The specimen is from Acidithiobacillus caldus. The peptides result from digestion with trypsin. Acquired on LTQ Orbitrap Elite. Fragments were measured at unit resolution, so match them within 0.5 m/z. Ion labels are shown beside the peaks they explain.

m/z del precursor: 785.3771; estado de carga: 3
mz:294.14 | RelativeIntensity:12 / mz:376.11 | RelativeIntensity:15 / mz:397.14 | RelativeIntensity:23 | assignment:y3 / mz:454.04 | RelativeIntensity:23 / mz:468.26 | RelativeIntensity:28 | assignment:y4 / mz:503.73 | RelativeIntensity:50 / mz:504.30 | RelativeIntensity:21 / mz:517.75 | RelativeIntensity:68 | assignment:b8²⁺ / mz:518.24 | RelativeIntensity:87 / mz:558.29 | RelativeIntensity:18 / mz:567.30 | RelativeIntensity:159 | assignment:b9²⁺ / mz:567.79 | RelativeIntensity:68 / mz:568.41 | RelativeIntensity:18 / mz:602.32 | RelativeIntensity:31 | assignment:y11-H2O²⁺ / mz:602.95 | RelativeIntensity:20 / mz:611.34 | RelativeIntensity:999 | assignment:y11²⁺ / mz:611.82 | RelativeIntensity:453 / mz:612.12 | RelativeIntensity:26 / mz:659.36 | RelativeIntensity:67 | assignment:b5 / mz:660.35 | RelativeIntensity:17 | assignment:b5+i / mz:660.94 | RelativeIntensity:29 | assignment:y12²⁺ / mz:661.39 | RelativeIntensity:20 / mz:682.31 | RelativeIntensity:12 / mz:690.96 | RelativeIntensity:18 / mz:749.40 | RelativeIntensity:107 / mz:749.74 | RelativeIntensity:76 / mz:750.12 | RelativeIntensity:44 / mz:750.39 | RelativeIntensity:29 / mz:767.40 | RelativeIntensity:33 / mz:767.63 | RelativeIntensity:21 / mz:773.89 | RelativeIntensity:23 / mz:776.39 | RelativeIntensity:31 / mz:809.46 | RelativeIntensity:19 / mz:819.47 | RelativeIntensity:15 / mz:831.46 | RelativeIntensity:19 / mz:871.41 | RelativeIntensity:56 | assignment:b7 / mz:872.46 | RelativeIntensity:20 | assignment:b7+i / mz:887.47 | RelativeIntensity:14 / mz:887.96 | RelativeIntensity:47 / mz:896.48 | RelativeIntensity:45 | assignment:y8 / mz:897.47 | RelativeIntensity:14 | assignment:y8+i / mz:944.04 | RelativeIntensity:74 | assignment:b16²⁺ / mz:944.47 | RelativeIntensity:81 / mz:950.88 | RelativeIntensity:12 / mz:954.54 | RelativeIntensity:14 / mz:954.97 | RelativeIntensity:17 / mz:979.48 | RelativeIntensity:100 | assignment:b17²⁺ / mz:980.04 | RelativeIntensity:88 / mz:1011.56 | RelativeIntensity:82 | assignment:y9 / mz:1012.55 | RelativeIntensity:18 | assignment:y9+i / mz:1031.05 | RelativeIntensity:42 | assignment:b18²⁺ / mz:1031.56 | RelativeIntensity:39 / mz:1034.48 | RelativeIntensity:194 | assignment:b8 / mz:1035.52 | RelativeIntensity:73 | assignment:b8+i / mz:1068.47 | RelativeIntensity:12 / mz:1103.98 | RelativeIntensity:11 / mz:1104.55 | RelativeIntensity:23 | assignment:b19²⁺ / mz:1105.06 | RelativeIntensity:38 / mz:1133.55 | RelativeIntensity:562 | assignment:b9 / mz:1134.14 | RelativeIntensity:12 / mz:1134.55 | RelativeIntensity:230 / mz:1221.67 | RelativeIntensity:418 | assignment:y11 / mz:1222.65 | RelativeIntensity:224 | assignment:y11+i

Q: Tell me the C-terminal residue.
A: K, lysine.

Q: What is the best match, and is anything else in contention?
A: HTYWAPDYVPLDSDILACFK [secure, 99%]